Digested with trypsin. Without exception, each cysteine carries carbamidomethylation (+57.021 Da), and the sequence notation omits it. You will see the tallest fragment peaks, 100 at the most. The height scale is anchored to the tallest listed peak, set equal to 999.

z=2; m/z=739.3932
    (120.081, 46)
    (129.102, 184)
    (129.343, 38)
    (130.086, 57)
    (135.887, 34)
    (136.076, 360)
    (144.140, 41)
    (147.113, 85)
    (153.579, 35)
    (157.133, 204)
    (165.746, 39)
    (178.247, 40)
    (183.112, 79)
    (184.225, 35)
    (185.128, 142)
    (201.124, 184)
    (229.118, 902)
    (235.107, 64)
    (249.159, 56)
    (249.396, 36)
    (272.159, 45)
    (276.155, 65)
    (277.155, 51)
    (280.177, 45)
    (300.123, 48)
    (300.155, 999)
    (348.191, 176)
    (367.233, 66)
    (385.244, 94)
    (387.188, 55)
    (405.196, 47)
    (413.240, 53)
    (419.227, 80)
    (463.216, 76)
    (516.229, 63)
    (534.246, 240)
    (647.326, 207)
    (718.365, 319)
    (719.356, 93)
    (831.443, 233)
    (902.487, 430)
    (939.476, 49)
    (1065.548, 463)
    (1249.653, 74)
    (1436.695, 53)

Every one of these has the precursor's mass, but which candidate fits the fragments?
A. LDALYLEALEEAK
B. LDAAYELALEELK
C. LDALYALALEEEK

Answer: C, LDALYALALEEEK. The number of matched b and y ions is 7 for A, 5 for B and 13 for C.

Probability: 99%
Matched peaks:
129.10 → y1-H2O
130.09 → y1-NH3
136.08 → immonium Y
147.11 → y1
157.13 → AL-CO internal
185.13 → AL internal
201.12 → a2
229.12 → b2
235.11 → YA internal
249.16 → LY-CO internal
272.16 → a3
276.16 → y2
277.16 → LY internal
300.16 → b3
348.19 → ALY internal
385.24 → a4
387.19 → y3-H2O
405.20 → y3
413.24 → b4
419.23 → ALYA internal
463.22 → DALY internal
516.23 → y4-H2O
534.25 → y4
647.33 → b6
718.37 → y6
719.36 → y6 isotope
831.44 → b8
902.49 → y8
1065.55 → y9
1249.65 → y11